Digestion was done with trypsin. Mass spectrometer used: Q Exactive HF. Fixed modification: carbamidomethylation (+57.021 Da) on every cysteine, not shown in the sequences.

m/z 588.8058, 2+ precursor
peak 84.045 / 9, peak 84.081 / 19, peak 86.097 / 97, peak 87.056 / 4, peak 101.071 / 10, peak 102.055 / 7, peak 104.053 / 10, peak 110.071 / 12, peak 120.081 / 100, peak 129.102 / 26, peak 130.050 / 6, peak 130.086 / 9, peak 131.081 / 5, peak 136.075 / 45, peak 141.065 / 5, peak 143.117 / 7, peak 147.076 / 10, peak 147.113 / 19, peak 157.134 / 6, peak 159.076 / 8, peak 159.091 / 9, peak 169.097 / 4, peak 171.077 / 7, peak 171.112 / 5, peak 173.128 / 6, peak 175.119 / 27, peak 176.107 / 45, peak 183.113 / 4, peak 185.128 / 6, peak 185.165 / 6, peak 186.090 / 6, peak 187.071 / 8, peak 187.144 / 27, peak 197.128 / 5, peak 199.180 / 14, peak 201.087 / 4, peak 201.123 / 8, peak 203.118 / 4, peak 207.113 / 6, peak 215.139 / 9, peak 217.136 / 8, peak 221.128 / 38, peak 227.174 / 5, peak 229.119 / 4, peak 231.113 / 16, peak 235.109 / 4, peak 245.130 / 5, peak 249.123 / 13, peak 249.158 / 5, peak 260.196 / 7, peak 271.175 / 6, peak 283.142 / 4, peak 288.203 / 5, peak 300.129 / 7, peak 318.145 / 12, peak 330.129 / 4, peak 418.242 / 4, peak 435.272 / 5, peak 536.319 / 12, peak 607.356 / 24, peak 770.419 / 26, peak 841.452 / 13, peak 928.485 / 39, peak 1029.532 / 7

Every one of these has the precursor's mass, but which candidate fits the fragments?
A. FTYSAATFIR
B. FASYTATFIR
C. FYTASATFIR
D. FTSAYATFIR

The answer is D.

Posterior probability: 0.99
Fragment assignments:
  86.097 immonium L/I
  120.081 immonium F
  131.081 internal SA-CO
  136.075 immonium Y
  141.065 internal SA-H2O
  159.076 internal SA
  175.119 y1
  207.113 internal AY-CO
  221.128 a2
  231.113 b2-H2O
  235.109 internal AY
  249.123 b2
  271.175 y2-NH3
  288.203 y2
  318.145 b3-H2O
  418.242 y3-NH3
  435.272 y3
  536.319 y4
  607.356 y5
  770.419 y6
  841.452 y7
  928.485 y8
  1029.532 y9